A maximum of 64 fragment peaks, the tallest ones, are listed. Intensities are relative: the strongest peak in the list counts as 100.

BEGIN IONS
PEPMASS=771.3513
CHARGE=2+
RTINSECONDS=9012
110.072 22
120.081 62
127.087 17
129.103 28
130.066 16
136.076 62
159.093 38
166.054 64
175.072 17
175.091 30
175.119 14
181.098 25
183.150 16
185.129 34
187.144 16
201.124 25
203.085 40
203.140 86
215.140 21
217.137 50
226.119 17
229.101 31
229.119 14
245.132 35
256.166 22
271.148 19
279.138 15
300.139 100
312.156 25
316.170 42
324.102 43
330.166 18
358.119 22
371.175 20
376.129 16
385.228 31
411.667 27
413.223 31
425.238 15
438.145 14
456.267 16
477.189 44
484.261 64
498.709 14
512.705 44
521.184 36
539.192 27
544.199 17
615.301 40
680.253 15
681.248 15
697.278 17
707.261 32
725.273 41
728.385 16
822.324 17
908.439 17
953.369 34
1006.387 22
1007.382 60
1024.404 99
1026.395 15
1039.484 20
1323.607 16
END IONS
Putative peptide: YC(+57.02)NTWPMAIAMLA
Certainty: almost certain
Mods: carbamidomethylation on C2
Chemical formula: C69H104N16O18S3
Precursor mass error: +0.2 ppm
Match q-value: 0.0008
Protein's organism: Dicentrarchus labrax
Observed mass: 1540.688 Da
Peptide ends: one end was not made by the enzyme
Order not shown by the fragments: Y1-C2, I9-M11, L12-A13
Fragment assignments: 136.076 imm(Y) | 159.093 imm(W) | 185.129 y(2)-H2O | 203.140 y(2) | 256.166 AIA internal | 300.139 PMA internal | 316.170 y(3)-H2O | 324.102 b(2) | 358.119 C(+57.02)NT-H2O internal | 376.129 C(+57.02)NT internal | 413.223 PMAI internal | 438.145 b(3) | 484.261 PMAIA internal | 521.184 b(4)-H2O | 539.192 b(4) | 615.301 PMAIAM internal | 697.278 a(5) | 707.261 b(5)-H2O | 725.273 b(5) | 822.324 b(6) | 953.369 b(7) | 1006.387 b(8)-H2O | 1007.382 b(8)-NH3 | 1024.404 b(8)

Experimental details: The sample was taken from Dicentrarchus labrax. Proteins were proteolysed with trypsin. Instrument for these spectra: Q Exactive.